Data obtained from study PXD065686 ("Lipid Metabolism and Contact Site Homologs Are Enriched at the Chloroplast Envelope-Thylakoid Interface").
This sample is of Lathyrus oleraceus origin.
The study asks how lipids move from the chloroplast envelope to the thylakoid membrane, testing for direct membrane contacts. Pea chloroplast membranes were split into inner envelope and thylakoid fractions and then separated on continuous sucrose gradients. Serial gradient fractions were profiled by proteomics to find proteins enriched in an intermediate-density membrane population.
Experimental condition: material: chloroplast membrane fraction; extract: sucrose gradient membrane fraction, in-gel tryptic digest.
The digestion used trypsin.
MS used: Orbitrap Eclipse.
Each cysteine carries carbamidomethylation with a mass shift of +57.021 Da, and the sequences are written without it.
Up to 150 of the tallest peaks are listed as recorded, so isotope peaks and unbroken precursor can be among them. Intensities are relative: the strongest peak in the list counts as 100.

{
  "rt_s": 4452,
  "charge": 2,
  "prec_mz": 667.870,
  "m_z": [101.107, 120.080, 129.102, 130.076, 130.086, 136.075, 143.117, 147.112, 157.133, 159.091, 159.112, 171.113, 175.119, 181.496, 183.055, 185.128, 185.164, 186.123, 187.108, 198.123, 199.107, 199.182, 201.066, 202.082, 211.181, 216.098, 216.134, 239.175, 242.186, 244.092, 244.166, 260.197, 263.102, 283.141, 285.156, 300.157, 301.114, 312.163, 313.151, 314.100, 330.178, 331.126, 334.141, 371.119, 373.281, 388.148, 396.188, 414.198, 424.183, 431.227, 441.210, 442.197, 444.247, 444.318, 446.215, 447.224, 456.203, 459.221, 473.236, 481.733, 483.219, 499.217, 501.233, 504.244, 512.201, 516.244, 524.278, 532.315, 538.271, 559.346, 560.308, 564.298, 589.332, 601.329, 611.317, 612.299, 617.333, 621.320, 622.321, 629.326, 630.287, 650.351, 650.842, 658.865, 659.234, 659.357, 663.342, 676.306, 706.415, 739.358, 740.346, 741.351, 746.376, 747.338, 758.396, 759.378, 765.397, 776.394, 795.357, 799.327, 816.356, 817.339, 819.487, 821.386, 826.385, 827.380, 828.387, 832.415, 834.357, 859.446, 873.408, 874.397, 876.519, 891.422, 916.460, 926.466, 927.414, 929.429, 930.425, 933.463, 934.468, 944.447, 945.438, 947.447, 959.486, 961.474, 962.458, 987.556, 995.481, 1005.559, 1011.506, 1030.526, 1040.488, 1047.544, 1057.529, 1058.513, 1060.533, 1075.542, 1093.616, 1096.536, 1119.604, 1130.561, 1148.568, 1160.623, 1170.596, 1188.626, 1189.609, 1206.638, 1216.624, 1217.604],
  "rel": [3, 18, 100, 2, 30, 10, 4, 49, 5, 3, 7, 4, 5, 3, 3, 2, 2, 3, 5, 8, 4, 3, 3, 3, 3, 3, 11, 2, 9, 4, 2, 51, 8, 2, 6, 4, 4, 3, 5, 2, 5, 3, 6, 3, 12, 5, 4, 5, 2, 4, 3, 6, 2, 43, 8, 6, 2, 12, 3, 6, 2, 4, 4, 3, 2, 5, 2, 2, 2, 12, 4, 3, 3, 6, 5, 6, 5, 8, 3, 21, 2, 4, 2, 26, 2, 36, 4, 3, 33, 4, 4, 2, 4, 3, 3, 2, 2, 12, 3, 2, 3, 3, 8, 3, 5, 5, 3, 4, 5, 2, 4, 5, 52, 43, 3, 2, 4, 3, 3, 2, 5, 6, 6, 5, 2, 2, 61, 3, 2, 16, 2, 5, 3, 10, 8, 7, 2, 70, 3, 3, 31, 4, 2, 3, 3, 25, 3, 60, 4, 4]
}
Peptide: KSNEGIFDALLK, 99%
Modified residues: none
Chemical formula: C60H99N15O19
Organism: Pisum sativum
Measured neutral mass: 1333.725 Da
Order not shown by the fragments: none
Ions assigned:
147.11: y1
260.20: y2
373.28: y3
444.32: y4
559.35: y5
706.42: y6
876.52: y8
1005.56: y9
1119.60: y10
560.31: y10²⁺
1206.64: y11
216.13: b2
330.18: b3
459.22: b4
516.24: b5
629.33: b6
776.39: b7
891.42: b8
446.22: b8²⁺
962.46: b9
481.73: b9²⁺
1075.54: b10
538.27: b10²⁺
1188.63: b11
129.10: y1-H2O
130.09: y1-NH3
242.19: y2-H2O
987.56: y9-H2O
1189.61: y11-NH3
198.12: b2-H2O
199.11: b2-NH3
312.16: b3-H2O
313.15: b3-NH3
441.21: b4-H2O
442.20: b4-NH3
499.22: b5-NH3
611.32: b6-H2O
612.30: b6-NH3
873.41: b8-H2O
874.40: b8-NH3
944.45: b9-H2O
945.44: b9-NH3
1057.53: b10-H2O
1058.51: b10-NH3
101.11: a1
431.23: a4
601.33: a6
934.47: a9
1047.54: a10
658.87: parent-H2O²⁺
659.36: parent-NH3²⁺
143.12: int. GI-CO
157.13: int. AL-CO
171.11: int. GI
185.13: int. AL
202.08: int. SN
216.10: int. NE-CO
244.09: int. NE
263.10: int. FD
300.16: int. EGI
301.11: int. NEG
331.13: int. SNE
334.14: int. FDA
388.15: int. SNEG
414.20: int. NEGI
447.22: int. EGIF
120.08: imm. F